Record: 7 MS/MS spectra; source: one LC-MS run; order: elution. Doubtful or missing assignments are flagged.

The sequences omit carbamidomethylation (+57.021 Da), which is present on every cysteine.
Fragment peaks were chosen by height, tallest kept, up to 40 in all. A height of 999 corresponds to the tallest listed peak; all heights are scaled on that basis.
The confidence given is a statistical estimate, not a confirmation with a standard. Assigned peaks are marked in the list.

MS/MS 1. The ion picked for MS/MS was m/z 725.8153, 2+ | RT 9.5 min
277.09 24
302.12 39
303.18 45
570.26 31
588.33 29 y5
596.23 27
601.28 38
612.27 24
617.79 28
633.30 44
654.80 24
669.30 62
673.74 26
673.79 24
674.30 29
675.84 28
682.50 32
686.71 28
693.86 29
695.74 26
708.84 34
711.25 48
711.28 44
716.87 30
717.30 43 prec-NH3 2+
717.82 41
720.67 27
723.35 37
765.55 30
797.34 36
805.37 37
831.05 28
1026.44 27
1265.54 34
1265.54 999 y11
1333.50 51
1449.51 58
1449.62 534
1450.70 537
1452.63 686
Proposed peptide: NAPSM[Oxidation]EGCNIVDK
How sure: 0.60
Alternatives: another sequence or form - 0.40

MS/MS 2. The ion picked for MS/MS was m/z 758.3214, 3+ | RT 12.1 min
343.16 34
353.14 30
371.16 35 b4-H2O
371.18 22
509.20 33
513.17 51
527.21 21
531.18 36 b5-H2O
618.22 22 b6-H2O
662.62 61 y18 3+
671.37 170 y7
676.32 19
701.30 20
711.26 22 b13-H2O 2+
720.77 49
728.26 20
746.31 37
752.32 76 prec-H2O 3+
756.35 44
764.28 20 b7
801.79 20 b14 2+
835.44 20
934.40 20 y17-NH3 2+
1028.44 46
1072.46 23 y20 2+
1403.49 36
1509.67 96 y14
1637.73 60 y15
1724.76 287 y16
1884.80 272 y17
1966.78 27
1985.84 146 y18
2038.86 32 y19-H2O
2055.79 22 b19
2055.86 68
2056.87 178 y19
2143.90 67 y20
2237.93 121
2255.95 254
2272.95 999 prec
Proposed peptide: ESATCSQCGHGYTYPAGLDAK
How sure: 0.90
Mods: only the fixed ones; Theoretical neutral mass: 2271.9525 Da; Intensity explained: 74%

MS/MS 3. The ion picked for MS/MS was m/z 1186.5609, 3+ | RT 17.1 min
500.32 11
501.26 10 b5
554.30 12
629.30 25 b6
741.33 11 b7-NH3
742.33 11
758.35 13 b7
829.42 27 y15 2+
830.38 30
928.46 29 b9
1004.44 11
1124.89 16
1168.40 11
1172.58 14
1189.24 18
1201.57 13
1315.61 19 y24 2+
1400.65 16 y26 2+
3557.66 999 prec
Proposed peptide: MGQAIQEAVTQNPDTCVGSTHDQGQELYPALAK
How sure: 0.60
Alternatives: another sequence or form - 0.40

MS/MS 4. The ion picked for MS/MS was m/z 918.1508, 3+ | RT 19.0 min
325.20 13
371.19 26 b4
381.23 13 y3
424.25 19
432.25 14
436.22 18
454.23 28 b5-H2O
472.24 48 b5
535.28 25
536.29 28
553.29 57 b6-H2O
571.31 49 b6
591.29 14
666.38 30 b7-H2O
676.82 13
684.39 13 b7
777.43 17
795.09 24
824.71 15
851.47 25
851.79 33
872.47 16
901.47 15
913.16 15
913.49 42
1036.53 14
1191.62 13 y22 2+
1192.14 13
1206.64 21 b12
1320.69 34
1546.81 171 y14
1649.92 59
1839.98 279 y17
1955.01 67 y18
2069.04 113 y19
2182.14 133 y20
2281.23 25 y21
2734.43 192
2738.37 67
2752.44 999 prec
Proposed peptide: EAGLTVLNDPPVPGAHNTQVTFLHPK
How sure: 0.90
Mods: none; Theoretical neutral mass: 2751.4344 Da; Intensity explained: 74%

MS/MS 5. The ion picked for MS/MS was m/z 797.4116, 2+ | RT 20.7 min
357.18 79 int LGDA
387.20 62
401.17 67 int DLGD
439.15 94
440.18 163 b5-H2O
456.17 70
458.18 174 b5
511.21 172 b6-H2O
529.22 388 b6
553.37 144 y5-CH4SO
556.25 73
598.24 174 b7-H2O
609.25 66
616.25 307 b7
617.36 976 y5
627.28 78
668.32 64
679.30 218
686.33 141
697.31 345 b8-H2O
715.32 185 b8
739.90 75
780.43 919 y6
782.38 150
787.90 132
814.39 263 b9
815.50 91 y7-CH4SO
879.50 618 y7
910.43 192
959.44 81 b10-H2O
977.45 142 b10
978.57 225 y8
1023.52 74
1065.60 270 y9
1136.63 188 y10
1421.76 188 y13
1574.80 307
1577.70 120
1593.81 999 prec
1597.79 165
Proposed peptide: GDLGDASVVYPLLM[Oxidation]K
How sure: 0.99
Mods: oxidation on M14; Theoretical neutral mass: 1592.8120 Da; Intensity explained: 77%

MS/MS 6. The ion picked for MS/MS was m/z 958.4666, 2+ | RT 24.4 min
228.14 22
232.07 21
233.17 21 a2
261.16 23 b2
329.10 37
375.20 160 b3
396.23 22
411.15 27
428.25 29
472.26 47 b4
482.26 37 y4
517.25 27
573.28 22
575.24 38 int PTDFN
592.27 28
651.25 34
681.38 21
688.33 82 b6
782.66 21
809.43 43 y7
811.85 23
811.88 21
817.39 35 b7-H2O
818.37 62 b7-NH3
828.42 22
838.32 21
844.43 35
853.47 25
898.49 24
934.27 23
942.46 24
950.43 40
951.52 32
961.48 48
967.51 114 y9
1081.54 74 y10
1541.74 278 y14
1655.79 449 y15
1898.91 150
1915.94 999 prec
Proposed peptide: IFNPTDFNASDIVSTFK
How sure: 0.90
Mods: none; Theoretical neutral mass: 1914.9363 Da; Intensity explained: 75%

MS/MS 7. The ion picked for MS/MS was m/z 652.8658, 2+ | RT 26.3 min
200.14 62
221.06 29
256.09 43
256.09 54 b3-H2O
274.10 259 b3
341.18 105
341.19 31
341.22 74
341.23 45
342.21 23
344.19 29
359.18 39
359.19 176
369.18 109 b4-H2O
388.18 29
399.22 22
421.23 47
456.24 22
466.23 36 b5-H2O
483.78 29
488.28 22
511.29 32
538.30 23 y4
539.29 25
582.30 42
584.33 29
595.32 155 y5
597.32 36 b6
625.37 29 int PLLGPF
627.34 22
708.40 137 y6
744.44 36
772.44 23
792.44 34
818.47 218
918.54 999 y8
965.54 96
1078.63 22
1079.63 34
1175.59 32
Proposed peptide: ADSIPLLGPFFK
How sure: 0.90
Mods: none; Theoretical neutral mass: 1303.7176 Da; Intensity explained: 55%
Apparently also in the isolation window: NLIFPSLLFNK, 2+, precursor 653.38. Ions: b3 341.22, y7 818.47, y8 965.54, y9 1078.63

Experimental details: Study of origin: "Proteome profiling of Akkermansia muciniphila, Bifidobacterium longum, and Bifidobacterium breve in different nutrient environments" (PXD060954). This sample is of Akkermansia muciniphila ATCC BAA-835 origin. Sample conditions: strain: ATCC BAA-835; treatment: monoculture; medium: BHI base medium; material: cell pellet; time: 24 h. Proteolytic enzyme: trypsin. Spectrometer: timsTOF Pro.